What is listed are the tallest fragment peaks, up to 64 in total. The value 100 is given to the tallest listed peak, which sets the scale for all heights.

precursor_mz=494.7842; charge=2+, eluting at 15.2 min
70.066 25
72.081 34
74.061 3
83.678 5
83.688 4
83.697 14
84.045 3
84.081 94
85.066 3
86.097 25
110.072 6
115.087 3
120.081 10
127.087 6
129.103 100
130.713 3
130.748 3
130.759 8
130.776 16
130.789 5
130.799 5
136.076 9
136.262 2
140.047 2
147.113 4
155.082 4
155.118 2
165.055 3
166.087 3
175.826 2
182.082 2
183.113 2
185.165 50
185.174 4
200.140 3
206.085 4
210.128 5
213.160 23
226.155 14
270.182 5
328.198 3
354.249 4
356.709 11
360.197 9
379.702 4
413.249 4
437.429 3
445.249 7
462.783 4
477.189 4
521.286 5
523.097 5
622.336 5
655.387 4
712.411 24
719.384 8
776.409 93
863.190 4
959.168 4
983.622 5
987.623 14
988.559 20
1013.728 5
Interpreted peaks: 147.113 -> y1; 521.286 -> y4; 622.336 -> y5; 719.384 -> y6; 360.197 -> y6(2+); 776.409 -> y7; 445.249 -> y8(2+); 213.160 -> b2; 270.182 -> b3; 129.103 -> y1-18; 655.387 -> y6-64; 328.198 -> y6-64(2+); 712.411 -> y7-64; 379.702 -> y7-18(2+); 413.249 -> y8-64(2+); 185.165 -> a2; 462.783 -> precursor-64(2+); 988.559 -> precursor; 70.066 -> imm. P; 72.081 -> imm. V; 74.061 -> imm. T; 84.081 -> imm. K-17; 86.097 -> imm. L/I
Possible identities:
* VLGPTAM(+15.99)RK	confident, 99%
PTMs: oxidation on M7
Elemental formula: C42H77N13O12S
Calculated monoisotopic mass: 987.5535 Da
Intensity explained: 72%
Backbone bonds with an ion: 6 of 8
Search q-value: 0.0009
From protein: Myeloperoxidase (MPO, P05164)
Location: 466-474
Protein's organism: Homo sapiens
Measured neutral mass: 987.554 Da

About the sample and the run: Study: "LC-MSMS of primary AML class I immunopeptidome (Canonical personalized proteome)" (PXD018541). Organism: Homo sapiens. The sample: material: leukemic blasts; clinical group: acute myeloid leukemia; extract: MHC class I peptides. The peptides were not produced by a protease digestion step. The peptides were measured on Q Exactive HF.